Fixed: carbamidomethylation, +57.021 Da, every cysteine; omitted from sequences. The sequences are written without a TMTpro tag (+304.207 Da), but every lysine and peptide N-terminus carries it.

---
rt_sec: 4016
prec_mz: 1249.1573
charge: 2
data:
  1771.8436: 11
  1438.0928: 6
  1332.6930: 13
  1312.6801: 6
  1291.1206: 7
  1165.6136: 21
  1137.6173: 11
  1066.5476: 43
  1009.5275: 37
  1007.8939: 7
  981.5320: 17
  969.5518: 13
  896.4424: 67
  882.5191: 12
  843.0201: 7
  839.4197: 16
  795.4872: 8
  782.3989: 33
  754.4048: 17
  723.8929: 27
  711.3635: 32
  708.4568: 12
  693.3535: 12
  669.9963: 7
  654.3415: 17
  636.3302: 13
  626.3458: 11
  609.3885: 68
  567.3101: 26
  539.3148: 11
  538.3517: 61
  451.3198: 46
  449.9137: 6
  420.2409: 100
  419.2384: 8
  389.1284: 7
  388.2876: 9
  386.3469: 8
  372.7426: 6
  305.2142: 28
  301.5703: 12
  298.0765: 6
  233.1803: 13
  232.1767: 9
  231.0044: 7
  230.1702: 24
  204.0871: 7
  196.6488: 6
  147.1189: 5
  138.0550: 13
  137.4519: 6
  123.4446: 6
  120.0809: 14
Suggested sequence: DFSGAGGIGVFSESSSVASK, 99%
Mods: only the fixed ones
Calculated monoisotopic mass: 2496.2993 Da
Share of listed intensity explained: 78%
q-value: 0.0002
Residues the ladder does not order: S12-E13
Ions assigned: 120.0809 -> Imm-F | 305.2142 -> intact tag | 420.2409 -> b1 | 451.3198 -> y1 | 538.3517 -> y2 | 539.3148 -> a2 | 567.3101 -> b2 | 609.3885 -> y3 | 626.3458 -> a3 | 636.3302 -> b3-H2O | 654.3415 -> b3 | 693.3535 -> b4-H2O | 708.4568 -> y4 | 711.3635 -> b4 | 754.4048 -> a5 | 782.3989 -> b5 | 795.4872 -> y5 | 839.4197 -> b6 | 882.5191 -> y6 | 896.4424 -> b7 | 969.5518 -> y7 | 981.5320 -> a8 | 1009.5275 -> b8 | 1066.5476 -> b9 | 1137.6173 -> a10 | 1165.6136 -> b10 | 1312.6801 -> b11 | 1332.6930 -> y10 | 1771.8436 -> b16-H2O

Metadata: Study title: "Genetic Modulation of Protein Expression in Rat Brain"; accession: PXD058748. Origin (species): Rattus norvegicus. The sample: material: whole brain. Protease: trypsin. Instrument = Orbitrap Fusion; fragmentation = HCD.